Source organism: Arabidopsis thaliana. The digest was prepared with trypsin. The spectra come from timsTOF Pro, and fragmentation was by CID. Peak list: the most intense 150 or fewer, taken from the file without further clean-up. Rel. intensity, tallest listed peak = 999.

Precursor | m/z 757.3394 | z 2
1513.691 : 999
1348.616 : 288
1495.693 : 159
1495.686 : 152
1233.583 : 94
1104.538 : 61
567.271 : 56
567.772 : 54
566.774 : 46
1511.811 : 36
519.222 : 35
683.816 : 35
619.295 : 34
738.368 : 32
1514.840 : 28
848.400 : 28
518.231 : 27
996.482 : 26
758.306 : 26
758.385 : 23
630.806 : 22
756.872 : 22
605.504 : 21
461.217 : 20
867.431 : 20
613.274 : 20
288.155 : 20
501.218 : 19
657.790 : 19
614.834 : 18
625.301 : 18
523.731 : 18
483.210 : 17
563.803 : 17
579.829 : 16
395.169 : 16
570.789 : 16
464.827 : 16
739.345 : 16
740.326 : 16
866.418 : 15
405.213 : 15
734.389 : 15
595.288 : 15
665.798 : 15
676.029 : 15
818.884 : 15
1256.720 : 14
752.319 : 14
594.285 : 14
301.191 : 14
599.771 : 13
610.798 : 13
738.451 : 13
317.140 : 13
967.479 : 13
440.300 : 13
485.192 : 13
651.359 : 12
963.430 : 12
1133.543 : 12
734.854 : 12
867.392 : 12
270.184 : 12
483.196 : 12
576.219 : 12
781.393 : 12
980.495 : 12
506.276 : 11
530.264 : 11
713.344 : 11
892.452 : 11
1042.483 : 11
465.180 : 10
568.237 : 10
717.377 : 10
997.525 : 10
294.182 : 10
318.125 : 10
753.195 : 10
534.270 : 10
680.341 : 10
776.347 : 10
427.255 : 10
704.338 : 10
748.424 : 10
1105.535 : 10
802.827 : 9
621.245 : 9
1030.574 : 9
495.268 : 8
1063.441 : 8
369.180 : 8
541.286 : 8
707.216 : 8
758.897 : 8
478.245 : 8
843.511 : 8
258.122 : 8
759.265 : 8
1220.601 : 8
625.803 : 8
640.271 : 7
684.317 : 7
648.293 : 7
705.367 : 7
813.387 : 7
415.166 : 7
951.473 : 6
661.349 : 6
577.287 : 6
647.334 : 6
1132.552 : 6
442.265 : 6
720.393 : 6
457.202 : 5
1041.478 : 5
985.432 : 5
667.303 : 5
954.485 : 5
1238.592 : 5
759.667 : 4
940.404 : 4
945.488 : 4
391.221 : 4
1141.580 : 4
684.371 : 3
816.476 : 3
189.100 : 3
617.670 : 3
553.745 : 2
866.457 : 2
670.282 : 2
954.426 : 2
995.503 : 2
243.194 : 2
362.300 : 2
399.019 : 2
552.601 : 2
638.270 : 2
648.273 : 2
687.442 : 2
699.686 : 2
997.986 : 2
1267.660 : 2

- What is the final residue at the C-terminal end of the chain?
  Phenylalanine, symbol F.

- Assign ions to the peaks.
  519.222 y_4, 648.273 y_5 +E, 683.816 y_11++, 391.221 b_3 +FSR, 478.245 b_4 +S, 738.368 b_6 +PY, 866.418 b_7 +Q, 1132.552 b_9 +EH, 566.774 b_9++, 1233.583 b_10 +T, 1348.616 b_11 +D, 501.218 y_4-H2O, 461.217 b_4-NH3, 665.798 b_11-H2O++, 1104.538 a_9, 1513.691 prec, 567.271 b_9++ M+1, 567.772 b_9++ M+2, 684.317 y_11++ M+1, 1105.535 a_9 M+1

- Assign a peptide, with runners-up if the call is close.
  FSRSPYQEHTDF (0.99)

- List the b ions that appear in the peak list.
  b3, b4, b6, b7, b9, b10 and b11.

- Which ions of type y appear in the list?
  y4, y5 and y11.

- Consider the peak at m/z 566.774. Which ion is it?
  m/z 566.774 corresponds to b_9++, i.e. the first 9 residues (FSRSPYQEH), charge 2+.

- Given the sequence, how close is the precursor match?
  +0.6 ppm, based on a calculated m/z of 757.3390.